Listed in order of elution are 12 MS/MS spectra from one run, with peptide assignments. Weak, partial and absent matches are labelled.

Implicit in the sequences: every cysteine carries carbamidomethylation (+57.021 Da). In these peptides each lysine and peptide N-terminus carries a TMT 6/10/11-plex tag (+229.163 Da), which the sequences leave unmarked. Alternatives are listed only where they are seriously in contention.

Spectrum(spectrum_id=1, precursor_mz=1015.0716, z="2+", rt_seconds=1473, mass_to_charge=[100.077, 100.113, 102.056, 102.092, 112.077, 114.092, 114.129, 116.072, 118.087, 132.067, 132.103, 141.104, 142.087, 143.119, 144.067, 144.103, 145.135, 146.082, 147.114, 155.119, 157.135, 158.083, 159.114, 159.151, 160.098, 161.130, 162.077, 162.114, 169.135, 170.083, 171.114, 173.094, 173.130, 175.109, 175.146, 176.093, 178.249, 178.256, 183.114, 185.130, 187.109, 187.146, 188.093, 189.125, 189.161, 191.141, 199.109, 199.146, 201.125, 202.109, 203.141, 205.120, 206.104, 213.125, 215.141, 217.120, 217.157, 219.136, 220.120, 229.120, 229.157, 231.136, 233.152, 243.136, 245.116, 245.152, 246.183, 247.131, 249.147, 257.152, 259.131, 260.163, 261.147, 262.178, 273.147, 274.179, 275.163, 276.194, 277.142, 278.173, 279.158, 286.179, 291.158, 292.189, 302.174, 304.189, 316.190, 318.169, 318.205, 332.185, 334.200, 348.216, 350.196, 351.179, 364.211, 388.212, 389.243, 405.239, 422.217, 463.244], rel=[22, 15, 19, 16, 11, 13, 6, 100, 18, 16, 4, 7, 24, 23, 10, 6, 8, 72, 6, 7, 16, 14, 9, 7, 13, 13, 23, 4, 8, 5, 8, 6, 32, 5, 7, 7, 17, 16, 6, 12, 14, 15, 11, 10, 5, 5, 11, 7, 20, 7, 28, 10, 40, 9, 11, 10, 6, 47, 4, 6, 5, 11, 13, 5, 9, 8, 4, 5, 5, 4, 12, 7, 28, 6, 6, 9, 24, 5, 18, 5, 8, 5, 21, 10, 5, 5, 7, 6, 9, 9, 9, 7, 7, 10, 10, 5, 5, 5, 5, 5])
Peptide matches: no confident match

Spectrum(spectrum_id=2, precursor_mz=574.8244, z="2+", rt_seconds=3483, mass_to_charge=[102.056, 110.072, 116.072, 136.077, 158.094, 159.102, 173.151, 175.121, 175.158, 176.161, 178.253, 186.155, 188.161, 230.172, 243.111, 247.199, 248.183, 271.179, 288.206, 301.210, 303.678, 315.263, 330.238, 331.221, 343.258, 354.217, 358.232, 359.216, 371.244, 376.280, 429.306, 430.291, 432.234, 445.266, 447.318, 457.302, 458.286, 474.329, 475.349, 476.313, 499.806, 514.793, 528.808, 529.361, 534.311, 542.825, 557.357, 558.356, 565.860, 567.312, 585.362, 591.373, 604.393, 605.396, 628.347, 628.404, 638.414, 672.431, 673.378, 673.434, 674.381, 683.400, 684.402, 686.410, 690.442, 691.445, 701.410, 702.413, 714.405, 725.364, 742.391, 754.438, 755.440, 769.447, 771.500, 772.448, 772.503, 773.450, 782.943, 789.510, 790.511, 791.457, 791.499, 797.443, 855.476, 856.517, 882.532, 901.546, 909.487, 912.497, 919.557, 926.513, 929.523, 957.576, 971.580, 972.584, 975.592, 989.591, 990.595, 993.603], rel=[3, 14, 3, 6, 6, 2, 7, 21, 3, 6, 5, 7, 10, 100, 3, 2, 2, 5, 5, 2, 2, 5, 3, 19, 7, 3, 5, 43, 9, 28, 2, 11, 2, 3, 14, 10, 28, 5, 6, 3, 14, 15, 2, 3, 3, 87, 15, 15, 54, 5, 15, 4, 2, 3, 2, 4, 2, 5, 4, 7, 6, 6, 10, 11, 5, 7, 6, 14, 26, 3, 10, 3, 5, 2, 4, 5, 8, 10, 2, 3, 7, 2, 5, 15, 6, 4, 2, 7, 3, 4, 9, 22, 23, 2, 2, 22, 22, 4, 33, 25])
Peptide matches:
1. LNQEM[Oxidation]IR, probability 0.80
Matched peaks: 175.121 -> y1 | 288.206 -> y2 | 343.258 -> b1 | 457.302 -> b2 | 585.362 -> b3 | 714.405 -> b4 | 158.094 -> y1-NH3 | 271.179 -> y2-NH3 | 371.244 -> y3-CH4SO | 628.347 -> y5-CH4SO | 742.391 -> y6-CH4SO | 797.443 -> b5-CH4SO | 315.263 -> a1 | 429.306 -> a2 | 686.410 -> a4 | 542.825 -> prec-CH4SO++ | 102.056 -> E immonium | 230.172 -> tag ion

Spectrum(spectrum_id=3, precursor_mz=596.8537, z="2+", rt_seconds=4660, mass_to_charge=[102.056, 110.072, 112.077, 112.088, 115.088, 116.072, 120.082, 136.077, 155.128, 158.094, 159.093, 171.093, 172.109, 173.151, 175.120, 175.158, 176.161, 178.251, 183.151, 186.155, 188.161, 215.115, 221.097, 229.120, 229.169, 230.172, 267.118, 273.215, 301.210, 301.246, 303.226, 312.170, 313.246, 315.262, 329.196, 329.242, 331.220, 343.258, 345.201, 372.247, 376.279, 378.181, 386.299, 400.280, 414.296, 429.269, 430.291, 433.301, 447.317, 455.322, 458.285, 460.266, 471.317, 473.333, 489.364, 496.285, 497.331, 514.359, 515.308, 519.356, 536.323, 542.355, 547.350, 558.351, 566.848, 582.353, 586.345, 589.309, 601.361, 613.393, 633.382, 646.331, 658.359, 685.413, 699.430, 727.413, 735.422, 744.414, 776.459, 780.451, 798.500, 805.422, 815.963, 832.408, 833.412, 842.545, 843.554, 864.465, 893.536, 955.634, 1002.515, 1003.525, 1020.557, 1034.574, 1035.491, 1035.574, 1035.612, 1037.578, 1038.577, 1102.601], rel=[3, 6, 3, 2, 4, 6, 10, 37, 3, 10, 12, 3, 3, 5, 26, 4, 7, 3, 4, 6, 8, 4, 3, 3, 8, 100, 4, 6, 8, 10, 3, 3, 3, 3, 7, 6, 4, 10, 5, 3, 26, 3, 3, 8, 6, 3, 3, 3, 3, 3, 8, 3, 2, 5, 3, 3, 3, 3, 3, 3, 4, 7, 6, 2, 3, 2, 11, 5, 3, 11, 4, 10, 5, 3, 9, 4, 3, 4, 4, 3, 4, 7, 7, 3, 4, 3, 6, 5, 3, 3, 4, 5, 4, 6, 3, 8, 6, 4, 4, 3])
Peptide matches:
1. VEQLVYGR, probability 0.70
Matched peaks: 175.120 -> y1 | 735.422 -> y6 | 864.465 -> y7 | 329.242 -> b1 | 458.285 -> b2 | 586.345 -> b3 | 699.430 -> b4 | 798.500 -> b5 | 158.094 -> y1-NH3 | 215.115 -> y2-NH3 | 378.181 -> y3-NH3 | 301.246 -> a1 | 430.291 -> a2 | 558.351 -> a3 | 102.056 -> E immonium | 112.088 -> R-NH3 immonium | 136.077 -> Y immonium | 230.172 -> tag ion

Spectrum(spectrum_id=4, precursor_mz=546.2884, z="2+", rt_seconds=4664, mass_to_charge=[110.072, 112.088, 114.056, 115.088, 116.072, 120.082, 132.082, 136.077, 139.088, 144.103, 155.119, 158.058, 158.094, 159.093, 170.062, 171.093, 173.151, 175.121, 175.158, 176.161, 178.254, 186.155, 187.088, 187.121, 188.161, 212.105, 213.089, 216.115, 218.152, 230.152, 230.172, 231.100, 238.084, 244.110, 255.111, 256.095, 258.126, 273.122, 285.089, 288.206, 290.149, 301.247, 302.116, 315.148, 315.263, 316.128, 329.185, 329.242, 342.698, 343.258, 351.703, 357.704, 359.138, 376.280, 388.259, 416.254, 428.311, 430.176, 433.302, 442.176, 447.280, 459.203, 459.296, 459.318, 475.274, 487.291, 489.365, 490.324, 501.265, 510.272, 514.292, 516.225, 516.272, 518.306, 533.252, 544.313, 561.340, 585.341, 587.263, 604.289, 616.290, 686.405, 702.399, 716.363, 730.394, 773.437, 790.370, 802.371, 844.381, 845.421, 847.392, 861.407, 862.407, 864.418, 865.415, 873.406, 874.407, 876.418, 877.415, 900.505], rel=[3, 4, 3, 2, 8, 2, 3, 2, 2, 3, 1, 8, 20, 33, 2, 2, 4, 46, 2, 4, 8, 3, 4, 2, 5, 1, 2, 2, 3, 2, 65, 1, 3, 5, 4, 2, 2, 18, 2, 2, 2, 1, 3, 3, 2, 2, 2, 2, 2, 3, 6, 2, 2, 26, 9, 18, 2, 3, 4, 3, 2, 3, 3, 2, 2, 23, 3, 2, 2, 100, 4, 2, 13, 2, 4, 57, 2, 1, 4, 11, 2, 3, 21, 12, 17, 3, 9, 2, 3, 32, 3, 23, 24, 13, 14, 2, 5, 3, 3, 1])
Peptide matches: none found

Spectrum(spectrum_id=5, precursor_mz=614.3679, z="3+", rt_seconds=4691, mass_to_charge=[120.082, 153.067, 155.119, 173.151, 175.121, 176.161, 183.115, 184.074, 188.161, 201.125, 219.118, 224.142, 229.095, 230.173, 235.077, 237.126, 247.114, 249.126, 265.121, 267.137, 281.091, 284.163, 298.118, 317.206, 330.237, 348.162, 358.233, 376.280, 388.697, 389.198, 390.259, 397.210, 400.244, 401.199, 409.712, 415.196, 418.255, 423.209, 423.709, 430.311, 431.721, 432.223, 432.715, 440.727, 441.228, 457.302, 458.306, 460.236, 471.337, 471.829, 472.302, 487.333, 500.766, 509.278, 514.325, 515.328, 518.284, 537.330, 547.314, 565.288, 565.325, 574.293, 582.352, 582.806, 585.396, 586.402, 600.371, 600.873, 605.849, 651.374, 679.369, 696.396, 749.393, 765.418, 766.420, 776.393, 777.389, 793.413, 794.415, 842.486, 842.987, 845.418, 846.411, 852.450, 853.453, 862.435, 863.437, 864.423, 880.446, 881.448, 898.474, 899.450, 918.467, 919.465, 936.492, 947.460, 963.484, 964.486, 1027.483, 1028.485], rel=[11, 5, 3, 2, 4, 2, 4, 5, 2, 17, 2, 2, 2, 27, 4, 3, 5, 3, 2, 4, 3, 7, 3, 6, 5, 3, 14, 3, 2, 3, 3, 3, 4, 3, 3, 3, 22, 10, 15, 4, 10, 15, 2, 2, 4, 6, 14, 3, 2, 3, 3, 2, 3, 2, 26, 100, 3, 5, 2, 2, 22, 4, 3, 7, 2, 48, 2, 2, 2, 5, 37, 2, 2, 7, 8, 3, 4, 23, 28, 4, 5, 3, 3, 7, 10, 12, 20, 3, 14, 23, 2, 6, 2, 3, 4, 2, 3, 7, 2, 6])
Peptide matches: none found

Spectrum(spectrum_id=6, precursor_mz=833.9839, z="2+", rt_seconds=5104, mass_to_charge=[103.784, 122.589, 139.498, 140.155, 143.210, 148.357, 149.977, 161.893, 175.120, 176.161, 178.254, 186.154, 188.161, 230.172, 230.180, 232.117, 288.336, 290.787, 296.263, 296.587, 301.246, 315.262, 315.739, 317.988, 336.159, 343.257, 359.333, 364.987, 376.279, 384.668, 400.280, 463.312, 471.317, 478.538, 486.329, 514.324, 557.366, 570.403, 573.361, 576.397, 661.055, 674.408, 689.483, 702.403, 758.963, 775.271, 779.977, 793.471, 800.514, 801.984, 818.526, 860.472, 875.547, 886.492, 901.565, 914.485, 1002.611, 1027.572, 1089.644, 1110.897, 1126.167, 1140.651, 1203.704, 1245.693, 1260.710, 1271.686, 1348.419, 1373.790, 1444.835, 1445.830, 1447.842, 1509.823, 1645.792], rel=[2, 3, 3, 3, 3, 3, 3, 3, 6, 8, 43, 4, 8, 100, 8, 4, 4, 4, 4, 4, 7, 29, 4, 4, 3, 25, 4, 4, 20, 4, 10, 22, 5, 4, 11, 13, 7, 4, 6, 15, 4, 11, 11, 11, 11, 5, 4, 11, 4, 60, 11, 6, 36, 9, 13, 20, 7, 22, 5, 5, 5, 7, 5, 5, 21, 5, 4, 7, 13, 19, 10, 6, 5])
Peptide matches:
1. IGNSTM[Oxidation]ELLSK, probability 0.99
Calculated mass: 1665.9377 Da
From protein: DNA polymerase III PolC-type (polC, B8FYI4)
Residues: 1417-1427
Order not fixed by the main ion series: S4-T5
Matched peaks: 376.279 -> y1 | 463.312 -> y2 | 576.397 -> y3 | 689.483 -> y4 | 818.526 -> y5 | 343.257 -> b1 | 400.280 -> b2 | 514.324 -> b3 | 702.403 -> b5 | 800.514 -> y5-H2O | 901.565 -> y6-CH4SO | 1002.611 -> y7-CH4SO | 1089.644 -> y8-CH4SO | 1260.710 -> y10-CH4SO | 914.485 -> b7-CH4SO | 1027.572 -> b8-CH4SO | 1140.651 -> b9-CH4SO | 315.262 -> a1 | 486.329 -> a3 | 674.408 -> a5 | 801.984 -> prec-CH4SO++ | 230.172 -> tag ion

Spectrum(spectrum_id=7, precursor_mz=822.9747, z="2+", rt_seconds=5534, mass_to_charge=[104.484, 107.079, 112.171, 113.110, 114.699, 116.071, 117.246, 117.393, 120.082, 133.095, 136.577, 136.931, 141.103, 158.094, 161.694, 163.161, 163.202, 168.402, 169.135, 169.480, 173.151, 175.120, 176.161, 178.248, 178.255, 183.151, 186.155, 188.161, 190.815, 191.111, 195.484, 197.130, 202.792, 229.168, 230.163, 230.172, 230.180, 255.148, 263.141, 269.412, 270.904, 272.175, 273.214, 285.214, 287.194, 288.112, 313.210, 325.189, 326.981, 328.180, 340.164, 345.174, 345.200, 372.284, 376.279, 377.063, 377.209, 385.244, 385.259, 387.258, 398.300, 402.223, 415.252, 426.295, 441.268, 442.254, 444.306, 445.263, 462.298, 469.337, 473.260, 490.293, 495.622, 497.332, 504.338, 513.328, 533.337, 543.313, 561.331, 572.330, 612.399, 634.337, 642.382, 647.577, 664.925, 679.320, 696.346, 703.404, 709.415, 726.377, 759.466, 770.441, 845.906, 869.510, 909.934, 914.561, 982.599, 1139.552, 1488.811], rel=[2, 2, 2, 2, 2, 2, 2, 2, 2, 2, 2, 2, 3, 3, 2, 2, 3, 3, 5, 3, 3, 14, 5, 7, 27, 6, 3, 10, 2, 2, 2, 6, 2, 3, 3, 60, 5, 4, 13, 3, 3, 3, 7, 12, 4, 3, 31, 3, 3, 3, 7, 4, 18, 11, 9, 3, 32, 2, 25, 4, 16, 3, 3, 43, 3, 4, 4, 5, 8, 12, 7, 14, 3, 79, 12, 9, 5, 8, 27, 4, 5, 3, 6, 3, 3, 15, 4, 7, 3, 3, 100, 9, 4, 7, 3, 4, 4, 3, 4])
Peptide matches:
1. GQAGVQVLYDPLR, probability 0.80
Matched peaks: 175.120 -> y1 | 385.259 -> y3 | 287.194 -> b1 | 415.252 -> b2 | 543.313 -> b4 | 642.382 -> b5 | 770.441 -> b6 | 869.510 -> b7 | 982.599 -> b8 | 158.094 -> y1-NH3 | 387.258 -> a2 | 230.172 -> tag ion

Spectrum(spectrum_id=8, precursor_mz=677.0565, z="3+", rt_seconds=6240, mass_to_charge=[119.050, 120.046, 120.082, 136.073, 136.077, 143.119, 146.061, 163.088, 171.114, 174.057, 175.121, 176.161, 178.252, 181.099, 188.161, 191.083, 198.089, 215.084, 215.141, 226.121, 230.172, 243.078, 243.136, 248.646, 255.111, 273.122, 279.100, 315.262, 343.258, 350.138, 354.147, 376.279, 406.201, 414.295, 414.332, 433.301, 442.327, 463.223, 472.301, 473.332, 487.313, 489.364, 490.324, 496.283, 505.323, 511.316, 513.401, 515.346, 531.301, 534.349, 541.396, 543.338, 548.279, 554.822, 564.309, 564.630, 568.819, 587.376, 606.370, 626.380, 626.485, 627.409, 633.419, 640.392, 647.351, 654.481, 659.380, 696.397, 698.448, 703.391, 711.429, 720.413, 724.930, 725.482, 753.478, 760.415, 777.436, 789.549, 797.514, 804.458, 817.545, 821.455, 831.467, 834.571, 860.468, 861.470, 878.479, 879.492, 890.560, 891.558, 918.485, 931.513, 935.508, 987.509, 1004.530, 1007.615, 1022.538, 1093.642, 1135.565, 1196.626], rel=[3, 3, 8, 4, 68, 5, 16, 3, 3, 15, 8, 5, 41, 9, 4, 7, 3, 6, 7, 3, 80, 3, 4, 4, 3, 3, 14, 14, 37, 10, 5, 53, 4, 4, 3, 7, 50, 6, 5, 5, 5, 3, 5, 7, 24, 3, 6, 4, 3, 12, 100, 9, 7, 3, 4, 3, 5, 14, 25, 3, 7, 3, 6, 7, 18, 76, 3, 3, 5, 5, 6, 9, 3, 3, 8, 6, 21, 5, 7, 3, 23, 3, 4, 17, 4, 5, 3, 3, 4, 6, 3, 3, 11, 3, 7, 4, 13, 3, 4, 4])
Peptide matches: no reliable match

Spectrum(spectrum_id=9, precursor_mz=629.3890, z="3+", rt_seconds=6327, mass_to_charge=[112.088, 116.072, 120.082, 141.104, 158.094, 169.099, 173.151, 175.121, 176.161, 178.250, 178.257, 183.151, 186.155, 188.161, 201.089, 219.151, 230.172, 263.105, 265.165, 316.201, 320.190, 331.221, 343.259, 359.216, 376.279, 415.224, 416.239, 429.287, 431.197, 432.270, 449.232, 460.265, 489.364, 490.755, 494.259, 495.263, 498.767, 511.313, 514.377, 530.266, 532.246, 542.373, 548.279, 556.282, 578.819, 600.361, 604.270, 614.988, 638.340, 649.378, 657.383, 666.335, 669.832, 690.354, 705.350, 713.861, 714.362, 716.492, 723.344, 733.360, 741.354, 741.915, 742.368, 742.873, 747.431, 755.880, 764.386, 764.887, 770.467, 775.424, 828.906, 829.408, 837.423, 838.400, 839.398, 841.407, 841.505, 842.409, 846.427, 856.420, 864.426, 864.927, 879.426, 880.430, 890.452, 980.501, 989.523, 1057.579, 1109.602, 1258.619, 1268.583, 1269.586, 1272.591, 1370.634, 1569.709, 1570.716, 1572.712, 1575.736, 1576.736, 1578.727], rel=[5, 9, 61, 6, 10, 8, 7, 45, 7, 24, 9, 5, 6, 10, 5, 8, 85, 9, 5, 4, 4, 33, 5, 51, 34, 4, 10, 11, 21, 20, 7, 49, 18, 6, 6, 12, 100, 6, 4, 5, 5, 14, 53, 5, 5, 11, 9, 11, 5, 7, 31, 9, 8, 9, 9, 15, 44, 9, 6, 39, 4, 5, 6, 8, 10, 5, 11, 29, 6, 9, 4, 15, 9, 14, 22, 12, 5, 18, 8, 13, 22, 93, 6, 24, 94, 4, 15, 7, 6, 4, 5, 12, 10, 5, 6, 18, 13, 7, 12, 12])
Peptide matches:
1. TPTQIASEINLIK, probability 0.90
Calculated mass: 1885.1290 Da
From protein: Protein export cytoplasm protein SecA ATPase RNA helicase (Dhaf_1851, B8FQK2)
Residues: 9-21
Order not fixed by the main ion series: P2-Q4, S7-E8, N10-L11
Matched peaks: 376.279 -> y1 | 489.364 -> y2 | 716.492 -> y4 | 331.221 -> b1 | 657.383 -> b4 | 770.467 -> b5 | 841.505 -> b6 | 1057.579 -> b8 | 511.313 -> b3-H2O | 230.172 -> tag ion

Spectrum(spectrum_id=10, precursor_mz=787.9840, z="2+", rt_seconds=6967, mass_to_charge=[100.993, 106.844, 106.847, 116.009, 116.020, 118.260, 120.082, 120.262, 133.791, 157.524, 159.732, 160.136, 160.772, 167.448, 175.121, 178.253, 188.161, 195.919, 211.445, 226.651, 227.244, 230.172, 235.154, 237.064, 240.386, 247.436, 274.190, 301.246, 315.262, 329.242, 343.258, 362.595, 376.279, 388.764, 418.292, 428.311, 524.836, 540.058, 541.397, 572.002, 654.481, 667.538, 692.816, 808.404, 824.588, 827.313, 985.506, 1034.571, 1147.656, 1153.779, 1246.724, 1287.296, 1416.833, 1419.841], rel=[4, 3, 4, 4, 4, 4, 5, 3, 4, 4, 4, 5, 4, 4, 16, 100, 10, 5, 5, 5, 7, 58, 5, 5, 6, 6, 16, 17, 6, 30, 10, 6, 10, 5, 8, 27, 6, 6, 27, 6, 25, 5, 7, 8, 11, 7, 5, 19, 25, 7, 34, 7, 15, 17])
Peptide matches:
1. VVLILGNFSEVR, probability 0.98
Calculated mass: 1573.9395 Da
From protein: Pentapeptide repeat protein (Dhaf_4656, B8FXQ2)
Residues: 221-232
Order not fixed by the main ion series: N7-E10
Matched peaks: 175.121 -> y1 | 274.190 -> y2 | 808.404 -> y7 | 1034.571 -> y9 | 1147.656 -> y10 | 1246.724 -> y11 | 329.242 -> b1 | 428.311 -> b2 | 541.397 -> b3 | 654.481 -> b4 | 824.588 -> b6 | 301.246 -> a1 | 120.082 -> F immonium | 230.172 -> tag ion

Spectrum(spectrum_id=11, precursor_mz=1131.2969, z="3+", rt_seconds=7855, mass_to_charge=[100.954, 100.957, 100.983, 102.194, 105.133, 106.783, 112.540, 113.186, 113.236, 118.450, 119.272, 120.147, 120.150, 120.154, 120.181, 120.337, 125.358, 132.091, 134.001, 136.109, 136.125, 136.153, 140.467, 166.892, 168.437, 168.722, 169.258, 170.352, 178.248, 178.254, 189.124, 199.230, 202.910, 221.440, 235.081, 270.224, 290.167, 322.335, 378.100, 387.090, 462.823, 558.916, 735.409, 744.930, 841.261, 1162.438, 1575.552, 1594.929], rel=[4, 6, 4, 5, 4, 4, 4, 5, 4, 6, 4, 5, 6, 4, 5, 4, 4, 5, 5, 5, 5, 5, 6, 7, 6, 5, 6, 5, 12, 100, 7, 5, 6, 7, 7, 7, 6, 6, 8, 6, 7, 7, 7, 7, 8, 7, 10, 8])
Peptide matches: unknown

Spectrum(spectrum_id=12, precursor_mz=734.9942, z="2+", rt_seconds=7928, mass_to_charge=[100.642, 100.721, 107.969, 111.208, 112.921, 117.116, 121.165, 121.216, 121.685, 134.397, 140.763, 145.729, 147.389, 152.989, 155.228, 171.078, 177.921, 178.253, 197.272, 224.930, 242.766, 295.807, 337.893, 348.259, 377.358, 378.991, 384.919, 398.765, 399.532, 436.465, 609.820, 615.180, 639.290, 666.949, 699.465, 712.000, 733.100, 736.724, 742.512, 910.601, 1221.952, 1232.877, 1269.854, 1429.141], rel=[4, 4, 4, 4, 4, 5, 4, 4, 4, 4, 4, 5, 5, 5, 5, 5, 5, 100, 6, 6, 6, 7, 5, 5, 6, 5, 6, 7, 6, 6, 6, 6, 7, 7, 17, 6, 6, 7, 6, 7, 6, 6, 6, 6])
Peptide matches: unknown

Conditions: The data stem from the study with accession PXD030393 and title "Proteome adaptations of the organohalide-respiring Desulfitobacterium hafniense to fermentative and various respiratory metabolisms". Sample: Desulfitobacterium hafniense DCB-2. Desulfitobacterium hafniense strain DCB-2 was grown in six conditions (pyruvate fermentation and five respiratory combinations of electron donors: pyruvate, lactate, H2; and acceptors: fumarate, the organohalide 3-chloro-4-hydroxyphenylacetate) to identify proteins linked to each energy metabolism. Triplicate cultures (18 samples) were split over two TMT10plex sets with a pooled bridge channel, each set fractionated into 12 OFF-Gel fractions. Sample conditions: strain: DCB-2; material: cells; extract: OFF-Gel peptide fraction; fraction: 07. Peptides were produced with trypsin as the protease. Which instrument and fragmentation? Orbitrap Fusion Lumos and HCD.